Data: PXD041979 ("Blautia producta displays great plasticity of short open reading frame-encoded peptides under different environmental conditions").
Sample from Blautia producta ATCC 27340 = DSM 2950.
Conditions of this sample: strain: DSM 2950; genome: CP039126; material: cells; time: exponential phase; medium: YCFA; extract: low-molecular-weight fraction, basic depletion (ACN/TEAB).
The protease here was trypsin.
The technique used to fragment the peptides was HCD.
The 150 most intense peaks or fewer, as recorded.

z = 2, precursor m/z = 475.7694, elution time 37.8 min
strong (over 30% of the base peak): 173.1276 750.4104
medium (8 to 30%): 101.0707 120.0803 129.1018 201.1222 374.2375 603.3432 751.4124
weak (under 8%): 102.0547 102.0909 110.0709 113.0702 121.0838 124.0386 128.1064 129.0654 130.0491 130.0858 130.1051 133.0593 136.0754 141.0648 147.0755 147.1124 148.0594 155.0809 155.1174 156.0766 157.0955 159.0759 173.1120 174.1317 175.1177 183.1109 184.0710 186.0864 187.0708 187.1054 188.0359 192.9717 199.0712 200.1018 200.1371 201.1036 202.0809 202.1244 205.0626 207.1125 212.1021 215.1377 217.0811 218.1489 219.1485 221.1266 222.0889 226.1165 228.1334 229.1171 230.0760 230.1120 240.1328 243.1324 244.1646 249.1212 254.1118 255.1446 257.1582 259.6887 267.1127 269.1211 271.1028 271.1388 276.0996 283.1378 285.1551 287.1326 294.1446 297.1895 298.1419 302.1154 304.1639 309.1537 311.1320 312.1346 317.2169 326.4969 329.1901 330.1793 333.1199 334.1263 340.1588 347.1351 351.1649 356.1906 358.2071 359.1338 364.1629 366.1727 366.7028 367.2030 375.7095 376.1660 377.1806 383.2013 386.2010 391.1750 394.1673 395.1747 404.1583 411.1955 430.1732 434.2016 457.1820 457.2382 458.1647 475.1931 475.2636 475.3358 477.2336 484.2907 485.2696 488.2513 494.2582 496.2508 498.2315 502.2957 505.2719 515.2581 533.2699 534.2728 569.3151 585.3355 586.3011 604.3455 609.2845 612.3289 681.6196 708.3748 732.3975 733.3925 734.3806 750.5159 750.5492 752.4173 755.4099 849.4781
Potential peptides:
#1 TVFTQGVAK - high
Molecular formula: C43H71N11O13
Monoisotopic mass: 949.5233 Da
Intensity explained: 65%
Cleavages seen: 8 of 8
Taxon: Blautia producta
Peak annotations:
101.0707,imm(Q)
120.0803,imm(F)
121.0838,imm(F)+i
129.1018,y1-H2O
130.0858,y1-NH3
130.1051,y1-H2O+i
147.1124,y1
157.0955,internal GV
173.1276,a2
174.1317,a2+i
183.1109,b2-H2O
186.0864,internal QG
200.1371,y2-H2O
201.1222,b2
202.1244,b2+i
212.1021,internal TQ-H2O
218.1489,y2
221.1266,internal FT-CO
228.1334,internal GVA
230.1120,internal TQ
249.1212,internal FT
269.1211,internal TQG-H2O
285.1551,internal QGV
287.1326,internal TQG
317.2169,y3
330.1793,b3-H2O
356.1906,internal QGVA
366.7028,y7-H2O(2+)
367.2030,y7-H2O(2+)+i
374.2375,y4
375.7095,y7(2+)
377.1806,internal FTQ
386.2010,internal TQGV
434.2016,internal FTQG
485.2696,y5-NH3
502.2957,y5
585.3355,y6-H2O
603.3432,y6
604.3455,y6+i
732.3975,y7-H2O
750.4104,y7
751.4124,y7+i
752.4173,y7+2i
849.4781,y8